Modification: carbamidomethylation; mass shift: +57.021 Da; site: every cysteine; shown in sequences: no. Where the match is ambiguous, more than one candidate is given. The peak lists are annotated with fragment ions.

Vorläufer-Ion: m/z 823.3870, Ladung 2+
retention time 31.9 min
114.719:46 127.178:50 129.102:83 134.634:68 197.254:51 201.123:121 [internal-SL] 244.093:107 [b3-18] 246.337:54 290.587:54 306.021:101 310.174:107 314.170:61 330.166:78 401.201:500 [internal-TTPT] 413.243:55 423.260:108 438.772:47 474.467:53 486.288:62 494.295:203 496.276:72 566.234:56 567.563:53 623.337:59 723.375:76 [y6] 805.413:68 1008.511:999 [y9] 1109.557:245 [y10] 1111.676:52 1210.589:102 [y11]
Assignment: SSSSSTTPTSANSLYR
Probability correct: 90%
Modified residues: none; Formula: C66H108N20O29; Share of listed intensity explained: 57%; Source protein: Cingulin-like protein 1 (CGNL1, Q0VF96); Location: 296-311; Order not fixed by the main ion series: P8-S10, A11-R16

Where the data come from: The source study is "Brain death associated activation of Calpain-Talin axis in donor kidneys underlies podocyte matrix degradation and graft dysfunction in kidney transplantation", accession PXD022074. The material is from Homo sapiens. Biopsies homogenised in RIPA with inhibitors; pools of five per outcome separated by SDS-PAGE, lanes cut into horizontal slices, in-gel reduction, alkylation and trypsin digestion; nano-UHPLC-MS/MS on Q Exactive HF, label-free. Experimental condition: run type: fraction series; material: kidney cortex biopsy, pooled; fraction: gel slice 06. The peptides result from digestion with trypsin. Mass spectrometer: Q Exactive HF.